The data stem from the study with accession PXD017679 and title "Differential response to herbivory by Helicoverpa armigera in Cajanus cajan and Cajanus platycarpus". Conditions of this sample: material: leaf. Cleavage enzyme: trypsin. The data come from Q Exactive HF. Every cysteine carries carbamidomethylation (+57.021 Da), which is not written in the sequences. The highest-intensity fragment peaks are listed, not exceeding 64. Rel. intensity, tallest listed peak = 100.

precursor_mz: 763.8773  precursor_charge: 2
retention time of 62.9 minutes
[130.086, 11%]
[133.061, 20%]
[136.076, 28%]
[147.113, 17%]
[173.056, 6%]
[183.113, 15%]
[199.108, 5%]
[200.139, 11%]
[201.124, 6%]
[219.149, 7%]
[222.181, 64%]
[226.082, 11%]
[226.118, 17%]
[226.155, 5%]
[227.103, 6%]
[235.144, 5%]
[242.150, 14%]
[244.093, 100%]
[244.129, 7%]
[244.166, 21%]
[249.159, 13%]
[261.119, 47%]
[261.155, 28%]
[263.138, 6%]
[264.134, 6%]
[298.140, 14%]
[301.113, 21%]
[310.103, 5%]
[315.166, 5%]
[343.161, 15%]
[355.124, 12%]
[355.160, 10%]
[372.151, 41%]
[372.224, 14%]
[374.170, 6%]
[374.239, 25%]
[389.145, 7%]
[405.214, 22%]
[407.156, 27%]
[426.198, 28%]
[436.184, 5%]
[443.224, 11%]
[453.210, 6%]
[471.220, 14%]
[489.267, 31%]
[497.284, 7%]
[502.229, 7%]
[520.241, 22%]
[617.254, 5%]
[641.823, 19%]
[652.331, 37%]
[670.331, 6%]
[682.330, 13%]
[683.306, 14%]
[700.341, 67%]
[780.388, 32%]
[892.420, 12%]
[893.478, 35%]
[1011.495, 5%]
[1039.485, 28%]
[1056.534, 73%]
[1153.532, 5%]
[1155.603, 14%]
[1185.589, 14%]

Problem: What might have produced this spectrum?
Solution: AGDQVYIQYDLNK (confidence 0.99)

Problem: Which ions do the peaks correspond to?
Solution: b3 = 244.09 | y8 = 1056.53 | b4 = 372.15 | y5 = 652.33 | y7 = 893.48 | y6 = 780.39 | y4 = 489.27 | y2 = 261.16 | Y immonium = 136.08 | int QYD = 407.16 | y3 = 374.24 | int IQYD = 520.24 | int YIQ = 405.21 | int GDQ = 301.11 | y1 = 147.11 | int DQV = 343.16 | int IQ = 242.15 | b5 = 471.22 | y9 = 1155.60 | b4-NH3 = 355.12 | b3-H2O = 226.08 | y1-NH3 = 130.09 | a5 = 443.22 | y2-NH3 = 244.13 | int GD = 173.06 | b5-H2O = 453.21 | int VY = 263.14 | int VY-CO = 235.14 | b6-NH3 = 617.25
Probably co-isolated: FPENFTGCQDLAK/2 at m/z 763.85, with b3 = 374.17 | y8 = 892.42 | y9 = 1039.49 | y10 = 1153.53